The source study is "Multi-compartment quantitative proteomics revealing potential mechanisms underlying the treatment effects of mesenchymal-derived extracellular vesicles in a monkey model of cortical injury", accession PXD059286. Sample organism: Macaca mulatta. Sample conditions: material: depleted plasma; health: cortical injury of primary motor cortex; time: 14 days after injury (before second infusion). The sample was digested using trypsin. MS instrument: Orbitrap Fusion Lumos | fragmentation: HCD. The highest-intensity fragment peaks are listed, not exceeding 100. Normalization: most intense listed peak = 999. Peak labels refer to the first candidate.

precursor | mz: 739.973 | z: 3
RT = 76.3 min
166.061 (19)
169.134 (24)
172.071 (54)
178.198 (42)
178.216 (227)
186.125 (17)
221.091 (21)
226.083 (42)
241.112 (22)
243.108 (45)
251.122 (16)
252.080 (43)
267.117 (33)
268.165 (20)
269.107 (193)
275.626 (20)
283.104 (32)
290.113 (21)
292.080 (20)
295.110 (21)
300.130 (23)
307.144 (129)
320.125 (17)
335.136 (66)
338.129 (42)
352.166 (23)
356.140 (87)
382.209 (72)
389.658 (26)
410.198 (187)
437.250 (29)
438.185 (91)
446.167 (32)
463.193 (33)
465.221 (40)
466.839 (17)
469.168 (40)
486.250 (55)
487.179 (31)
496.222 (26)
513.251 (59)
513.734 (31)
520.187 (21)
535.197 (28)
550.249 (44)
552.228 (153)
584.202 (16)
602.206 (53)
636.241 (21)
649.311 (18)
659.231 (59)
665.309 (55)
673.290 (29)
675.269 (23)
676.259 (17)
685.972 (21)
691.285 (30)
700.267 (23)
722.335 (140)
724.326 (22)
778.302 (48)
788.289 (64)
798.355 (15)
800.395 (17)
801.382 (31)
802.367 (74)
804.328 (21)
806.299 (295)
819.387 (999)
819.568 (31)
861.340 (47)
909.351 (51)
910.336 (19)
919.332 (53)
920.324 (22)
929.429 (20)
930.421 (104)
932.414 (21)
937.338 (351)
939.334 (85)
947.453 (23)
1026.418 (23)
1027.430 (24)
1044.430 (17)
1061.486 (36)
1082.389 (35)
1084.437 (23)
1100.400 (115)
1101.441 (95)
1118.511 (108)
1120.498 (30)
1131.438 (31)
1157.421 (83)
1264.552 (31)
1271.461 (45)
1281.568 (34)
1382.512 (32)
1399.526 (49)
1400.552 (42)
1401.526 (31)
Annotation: 172.071 int. GN, 221.091 int. YG, 241.112 a(2), 243.108 int. NQ, 267.117 int. MY-CO, 268.165 int. PGL, 269.107 b(2), 290.113 y(2)-NH3, 292.080 int. MC(+57.02), 295.110 int. MY, 300.130 int. GNQ, 307.144 y(2), 320.125 int. N(+0.98)GF, 335.136 int. YGN, 338.129 b(3)-H2O, 356.140 b(3), 382.209 int. PGLN, 410.198 y(7)(2+), 438.185 y(3), 463.193 int. YGNQ, 469.168 b(8)(2+), 487.179 b(4), 513.251 int. PGLNM, 535.197 y(4)-NH3, 552.228 y(4), 584.202 b(5)-H2O, 602.206 b(5), 636.241 b(11)(2+), 659.231 b(6), 665.309 y(5), 700.267 b(12)(2+), 722.335 y(6), 778.302 a(7), 788.289 b(7)-H2O, 802.367 y(7)-NH3, 806.299 b(7), 819.387 y(7), 919.332 b(8)-H2O, 920.324 b(8)-NH3, 930.421 y(8)-NH3, 937.338 b(8), 947.453 y(8), 1061.486 y(9), 1082.389 b(9)-H2O, 1100.400 b(9), 1118.511 y(10), 1157.421 b(10), 1264.552 y(11)-NH3, 1271.461 b(11), 1281.568 y(11), 1382.512 b(12)-NH3, 1399.526 b(12)
Suggested sequence: MHSMN(+0.98)GFMYGNQPGLNMC(+57.02)K
Confidence: very strong, 99%
Modified residues: deamidation on N5 and carbamidomethylation on C18
Monoisotopic mass: 2216.8934 Da
Backbone bonds with an ion: 16 of 18
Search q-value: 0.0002
Observed mass: 2216.897 Da
Order taken from the database: M1-H2, C18-K19